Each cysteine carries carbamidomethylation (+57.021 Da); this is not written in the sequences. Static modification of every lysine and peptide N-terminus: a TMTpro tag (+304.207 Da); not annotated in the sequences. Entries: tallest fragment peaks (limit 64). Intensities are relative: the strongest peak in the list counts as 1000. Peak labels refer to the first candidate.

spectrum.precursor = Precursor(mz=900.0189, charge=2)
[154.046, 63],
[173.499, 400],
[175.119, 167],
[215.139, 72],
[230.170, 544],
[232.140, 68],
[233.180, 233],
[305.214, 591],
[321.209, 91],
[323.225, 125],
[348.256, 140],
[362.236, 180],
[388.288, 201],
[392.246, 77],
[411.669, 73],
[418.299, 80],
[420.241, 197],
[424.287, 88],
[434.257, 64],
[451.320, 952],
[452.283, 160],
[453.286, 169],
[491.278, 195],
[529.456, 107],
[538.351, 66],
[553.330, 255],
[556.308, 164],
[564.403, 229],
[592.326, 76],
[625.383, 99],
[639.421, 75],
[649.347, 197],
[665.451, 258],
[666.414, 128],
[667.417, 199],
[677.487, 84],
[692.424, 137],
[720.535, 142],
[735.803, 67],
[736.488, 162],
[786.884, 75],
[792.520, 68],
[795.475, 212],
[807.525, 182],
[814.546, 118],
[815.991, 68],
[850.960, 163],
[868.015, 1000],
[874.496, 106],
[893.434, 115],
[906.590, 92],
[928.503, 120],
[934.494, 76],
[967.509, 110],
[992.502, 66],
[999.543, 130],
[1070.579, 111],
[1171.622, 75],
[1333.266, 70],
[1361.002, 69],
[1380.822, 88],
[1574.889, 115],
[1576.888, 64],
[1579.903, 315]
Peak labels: 451.32 (y1+ +K) | 564.40 (y2+ +L) | 665.45 (y3+ +T) | 736.49 (y4+ +A) | 807.53 (y5+ +A) | 906.59 (y6+ +V) | 362.24 (b1+ +G) | 491.28 (b2+ +E) | 592.33 (b3+ +T) | 649.35 (b4+ +G) | 893.43 (b6+ +PM[+15.9949]) | 992.50 (b7+ +V) | 928.50 (b7-CH4SO+) | 999.54 (b8-CH4SO+) | 1070.58 (b9-CH4SO+) | 1171.62 (b10-CH4SO+) | 868.02 (precursor-CH4SO++) | 305.21 (cleaved tag)
Putative peptide: GETGPM[+15.9949]VAATLK
Estimated probability: 90%
Calculated monoisotopic mass: 1798.0156 Da; Error: +4.3 ppm; Cleavages seen: 10 of 11; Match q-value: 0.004; Organism: Rattus norvegicus; Precursor neutral mass: 1798.023 Da

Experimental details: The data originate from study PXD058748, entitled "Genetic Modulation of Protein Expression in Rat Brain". Species sampled: Rattus norvegicus. Enzymatic digestion was performed using trypsin. The instrument in this experiment was Orbitrap Fusion; ions were fragmented by HCD.